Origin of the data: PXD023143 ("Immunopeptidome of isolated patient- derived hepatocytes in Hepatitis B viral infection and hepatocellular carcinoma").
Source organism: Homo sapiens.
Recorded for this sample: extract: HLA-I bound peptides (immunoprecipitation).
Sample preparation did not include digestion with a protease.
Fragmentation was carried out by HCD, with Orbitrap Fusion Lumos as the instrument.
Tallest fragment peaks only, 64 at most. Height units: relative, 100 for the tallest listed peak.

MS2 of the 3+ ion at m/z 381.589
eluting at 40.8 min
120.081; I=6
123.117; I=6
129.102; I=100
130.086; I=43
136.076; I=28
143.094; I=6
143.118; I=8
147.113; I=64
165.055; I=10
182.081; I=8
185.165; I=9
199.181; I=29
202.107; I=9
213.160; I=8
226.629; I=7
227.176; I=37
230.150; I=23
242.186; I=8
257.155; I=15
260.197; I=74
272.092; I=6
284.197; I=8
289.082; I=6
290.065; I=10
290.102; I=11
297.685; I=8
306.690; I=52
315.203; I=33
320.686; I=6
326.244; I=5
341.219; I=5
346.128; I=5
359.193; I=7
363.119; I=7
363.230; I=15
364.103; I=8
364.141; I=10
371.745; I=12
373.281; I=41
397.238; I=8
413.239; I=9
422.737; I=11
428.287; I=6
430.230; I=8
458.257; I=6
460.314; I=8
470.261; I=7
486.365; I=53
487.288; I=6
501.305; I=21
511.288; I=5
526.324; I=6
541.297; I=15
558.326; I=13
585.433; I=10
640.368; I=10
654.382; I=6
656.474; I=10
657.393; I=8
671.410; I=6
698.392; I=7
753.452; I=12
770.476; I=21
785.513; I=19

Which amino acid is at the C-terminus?
Lysine, i.e. K.

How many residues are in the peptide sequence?
Number of residues: 10.

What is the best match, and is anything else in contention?
KTKEAVLLLK (near certain, 99%)

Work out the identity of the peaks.
129.102 y1-H2O; 260.197 y2; 147.113 y1; 486.365 y4; 130.086 y1-NH3; 373.281 y3; 227.176 int(LL); 199.181 int(LL-CO); 230.150 b2; 770.476 b7; 785.513 y7; 541.297 b5-NH3; 558.326 b5; 753.452 b7-NH3; 640.368 b6-NH3; 656.474 y6; 585.433 y5; 185.165 int(VL-CO); 413.239 int(EAVL); 657.393 b6; 213.160 int(VL); 242.186 y2-H2O; 430.230 int(TKEA); 284.197 int(AVL); 470.261 b4-NH3; 359.193 int(TKE); 320.686 b6-NH3^2+; 487.288 b4; 341.219 b3-NH3; 326.244 int(VLL)

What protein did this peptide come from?
Large ribosomal subunit protein uL4 (RPL4, P36578), residues 163 to 172.

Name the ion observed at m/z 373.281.
m/z: 373.281 | Ion: y3 | Description: the last 3 residues (LLK), charge 1+

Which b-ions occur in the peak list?
b2, b4, b5, b6 and b7.

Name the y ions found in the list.
y1, y2, y3, y4, y5, y6 and y7.